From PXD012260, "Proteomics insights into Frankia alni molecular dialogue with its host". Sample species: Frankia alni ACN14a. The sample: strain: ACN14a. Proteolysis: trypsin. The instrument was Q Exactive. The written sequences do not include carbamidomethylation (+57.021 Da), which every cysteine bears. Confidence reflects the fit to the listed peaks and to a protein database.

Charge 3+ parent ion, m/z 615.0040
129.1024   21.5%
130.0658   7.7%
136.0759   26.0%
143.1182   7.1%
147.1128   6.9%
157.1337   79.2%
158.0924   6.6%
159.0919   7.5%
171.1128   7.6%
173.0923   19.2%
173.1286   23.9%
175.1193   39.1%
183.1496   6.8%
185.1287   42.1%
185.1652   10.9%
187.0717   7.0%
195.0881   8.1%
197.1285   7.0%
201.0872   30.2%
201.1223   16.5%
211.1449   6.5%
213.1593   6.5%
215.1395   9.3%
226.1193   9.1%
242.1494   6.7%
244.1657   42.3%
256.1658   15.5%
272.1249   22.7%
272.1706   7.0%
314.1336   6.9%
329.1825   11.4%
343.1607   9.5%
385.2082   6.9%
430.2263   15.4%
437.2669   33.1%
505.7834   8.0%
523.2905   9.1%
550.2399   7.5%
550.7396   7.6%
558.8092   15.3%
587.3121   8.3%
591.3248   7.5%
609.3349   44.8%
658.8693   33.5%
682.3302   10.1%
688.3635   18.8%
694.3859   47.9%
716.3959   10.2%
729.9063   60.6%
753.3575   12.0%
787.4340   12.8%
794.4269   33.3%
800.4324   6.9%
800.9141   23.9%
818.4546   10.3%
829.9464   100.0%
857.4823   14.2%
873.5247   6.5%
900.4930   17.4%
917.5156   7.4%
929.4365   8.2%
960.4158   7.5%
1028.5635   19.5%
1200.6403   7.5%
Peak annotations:
175.1193,y1
873.5247,y8
437.2669,y8(2+)
523.2905,y10(2+)
558.8092,y11(2+)
609.3349,y12(2+)
658.8693,y13(2+)
694.3859,y14(2+)
729.9063,y15(2+)
794.4269,y16(2+)
829.9464,y17(2+)
591.3248,y18(3+)
185.1287,b2
256.1658,b3
385.2082,b4
158.0924,y1-NH3
1200.6403,y12-NH3
157.1337,a2
143.1182,int AV-CO
171.1128,int AV
173.0923,int TA
173.1286,int VT-CO
185.1652,int VI-CO
201.0872,int AE
201.1223,int VT
213.1593,int VI
242.1494,int AAV
272.1249,int AEA
329.1825,int VTAG
343.1607,int AEAA
ID: AIAEAAVTAGDTVIGTARR (confidence 99%)
Formula: C77H135N25O27
Calculated mass: 1841.9959 Da
Explained intensity: 65%
Bond coverage: 11 of 18
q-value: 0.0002
Protein match: 3-ketoacyl-acyl carrier protein oxidoreductase (Partial match) (FRAAL3642, Q0RJM7)
Neutral mass: 1841.990 Da